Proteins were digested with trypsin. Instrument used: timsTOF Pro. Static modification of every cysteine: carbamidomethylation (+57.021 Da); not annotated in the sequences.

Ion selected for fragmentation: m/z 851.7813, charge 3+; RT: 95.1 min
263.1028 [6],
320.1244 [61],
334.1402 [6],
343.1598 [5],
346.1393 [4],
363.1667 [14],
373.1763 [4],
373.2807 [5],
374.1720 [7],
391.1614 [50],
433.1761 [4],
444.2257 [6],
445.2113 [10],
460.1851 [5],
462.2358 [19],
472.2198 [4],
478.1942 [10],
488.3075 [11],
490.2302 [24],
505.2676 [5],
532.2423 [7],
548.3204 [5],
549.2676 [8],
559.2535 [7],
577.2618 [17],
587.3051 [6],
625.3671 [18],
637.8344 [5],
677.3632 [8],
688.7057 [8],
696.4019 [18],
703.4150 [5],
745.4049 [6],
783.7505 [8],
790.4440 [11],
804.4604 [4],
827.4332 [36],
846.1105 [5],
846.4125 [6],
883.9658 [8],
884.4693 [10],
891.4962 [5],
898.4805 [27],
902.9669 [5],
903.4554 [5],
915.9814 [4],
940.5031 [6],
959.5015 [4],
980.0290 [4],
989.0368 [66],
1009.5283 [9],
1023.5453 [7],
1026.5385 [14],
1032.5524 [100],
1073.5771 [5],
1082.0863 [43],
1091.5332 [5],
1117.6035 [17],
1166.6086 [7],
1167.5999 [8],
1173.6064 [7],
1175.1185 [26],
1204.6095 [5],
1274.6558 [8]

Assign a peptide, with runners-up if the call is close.
GFDAVSPLLHELTFQAMAHDLLK 0.99

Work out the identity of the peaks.
y3+ = 373.2807 | y4+ = 488.3075 | y5+ = 625.3671 | y6+ = 696.4019 | y8+ = 898.4805 | y9+ = 1026.5385 | y10+ = 1173.6064 | y10++ = 587.3051 | y11+ = 1274.6558 | y11++ = 637.8344 | y15++ = 883.9658 | y16++ = 940.5031 | y17++ = 989.0368 | y18++ = 1032.5524 | y19++ = 1082.0863 | y20++ = 1117.6035 | y20+++ = 745.4049 | y21++ = 1175.1185 | y21+++ = 783.7505 | b3+ = 320.1244 | b4+ = 391.1614 | b5+ = 490.2302 | b6+ = 577.2618 | y17-H2O++ = 980.0290 | y18-H2O++ = 1023.5453 | y19-NH3++ = 1073.5771 | y21-NH3++ = 1166.6086 | b5-H2O+ = 472.2198 | b6-H2O+ = 559.2535 | a4+ = 363.1667 | a5+ = 462.2358 | a6+ = 549.2676 | int(FD) = 263.1028 | int(FDA) = 334.1402 | int(PLLHEL) = 703.4150 | y15++ isotope = 884.4693